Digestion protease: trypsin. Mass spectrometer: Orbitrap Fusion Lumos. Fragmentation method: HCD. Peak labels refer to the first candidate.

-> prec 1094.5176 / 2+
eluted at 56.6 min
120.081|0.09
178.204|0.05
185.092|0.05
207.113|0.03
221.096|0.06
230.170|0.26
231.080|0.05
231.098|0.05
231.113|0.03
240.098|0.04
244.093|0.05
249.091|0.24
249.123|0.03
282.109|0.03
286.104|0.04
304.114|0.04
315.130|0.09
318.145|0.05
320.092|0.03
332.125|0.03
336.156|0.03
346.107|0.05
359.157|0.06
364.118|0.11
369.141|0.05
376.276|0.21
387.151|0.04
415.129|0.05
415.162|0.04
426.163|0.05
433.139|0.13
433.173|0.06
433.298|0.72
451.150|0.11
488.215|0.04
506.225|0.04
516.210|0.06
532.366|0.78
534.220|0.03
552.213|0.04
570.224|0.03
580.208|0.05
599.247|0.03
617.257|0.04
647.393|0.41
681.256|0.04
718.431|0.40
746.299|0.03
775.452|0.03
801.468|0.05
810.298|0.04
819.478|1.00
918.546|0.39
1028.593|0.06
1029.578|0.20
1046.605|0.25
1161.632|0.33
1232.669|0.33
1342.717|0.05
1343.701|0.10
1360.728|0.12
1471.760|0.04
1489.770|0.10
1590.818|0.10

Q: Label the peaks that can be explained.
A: y6+ 819.478 | y3+ 532.366 | y2+ 433.298 | y4+ 647.393 | y5+ 718.431 | y7+ 918.546 | y10+ 1232.669 | y9+ 1161.632 | tag ion 230.170 | y8+ 1046.605 | b2+ 249.091 | y1+ 376.276 | y8-NH3+ 1029.578 | b4-H2O+ 433.139 | y11+ 1360.728 | b3+ 364.118 | b4+ 451.150 | y11-NH3+ 1343.701 | y12+ 1489.770 | y13+ 1590.818 | Imm-F 120.081 | int(QAD) 315.130 | y8-H2O+ 1028.593 | int(TEQ) 359.157 | a2+ 221.096 | b5-H2O+ 580.208 | y6-H2O+ 801.468 | b2-H2O+ 231.080 | int(DQ) 244.093 | y11-H2O+ 1342.717 | int(SFT-H2O) 318.145 | b3-H2O+ 346.107 | b2-CH4SO+ 185.092 | int(TE) 231.098 | int(TDS-H2O) 286.104 | b4-CH4SO+ 387.151 | b6-H2O+ 681.256 | int(FTEQ) 506.225 | y12-H2O+ 1471.760 | b7-H2O+ 810.298 | int(TDS) 304.114 | int(SFT) 336.156 | b5-CH4SO+ 534.220 | int(FT) 249.123 | int(FT-H2O) 231.113

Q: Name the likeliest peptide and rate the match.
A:
1. M(ox)TDSFTEQADQVTADVGK(tmt)	very strong, 99%

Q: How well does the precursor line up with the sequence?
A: m/z (calc) = 1094.5175; error = +0.1 ppm.

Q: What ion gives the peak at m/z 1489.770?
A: The m/z 1489.770 peak is y12+, meaning the last 12 residues (EQADQVTADVGK), charge 1+.

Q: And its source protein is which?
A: Dihydropteridine reductase (Qdpr, Q8BVI4), residues 53 to 70.